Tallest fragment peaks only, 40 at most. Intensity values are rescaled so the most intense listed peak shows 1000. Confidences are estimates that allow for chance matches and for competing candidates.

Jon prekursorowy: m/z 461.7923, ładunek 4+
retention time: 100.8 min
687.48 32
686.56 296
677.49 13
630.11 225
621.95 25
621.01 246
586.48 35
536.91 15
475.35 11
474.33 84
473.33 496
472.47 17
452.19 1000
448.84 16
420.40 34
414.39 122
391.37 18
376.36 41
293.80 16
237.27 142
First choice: [TMT6plex]-VK[TMT6plex]GDVDVSLPK[TMT6plex]
Conf.: 85%
Other possibilities: anything else (15%)
Mods: a TMT 6/10/11-plex tag on the N-terminus, a TMT 6/10/11-plex tag on K2 and a TMT 6/10/11-plex tag on K11; Chemical formula: C75[13C]12H149N16[15N]3O23; Monoisotopic mass: 1843.1387 Da; Mass error: +0.7 ppm; Matched intensity: 53%; Backbone bonds with an ion: 3 of 10; Precursor neutral mass: 1843.140 Da
Assigned peaks:
687.48 32 "unassigned"
686.56 296 "b2 or b9^2"
677.49 13 "unassigned"
630.11 225 "b8^2"
621.95 25 "unassigned"
621.01 246 "b8-H2O^2"
586.48 35 "unassigned"
536.91 15 "unassigned"
475.35 11 "unassigned"
474.33 84 "y2 isotope"
473.33 496 "y2"
472.47 17 "unassigned"
452.19 1000 "unassigned"
448.84 16 "unassigned"
420.40 34 "unassigned"
414.39 122 "unassigned"
391.37 18 "unassigned"
376.36 41 "y1"
293.80 16 "unassigned"
237.27 142 "y2^2"

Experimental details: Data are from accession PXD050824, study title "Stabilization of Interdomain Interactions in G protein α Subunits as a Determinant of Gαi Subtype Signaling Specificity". The sample material stems from Homo sapiens. The enzyme used for digestion was trypsin. Peptides were fragmented with CID and the spectra were recorded on Orbitrap Fusion. Fragment m/z values are accurate only to about 0.5.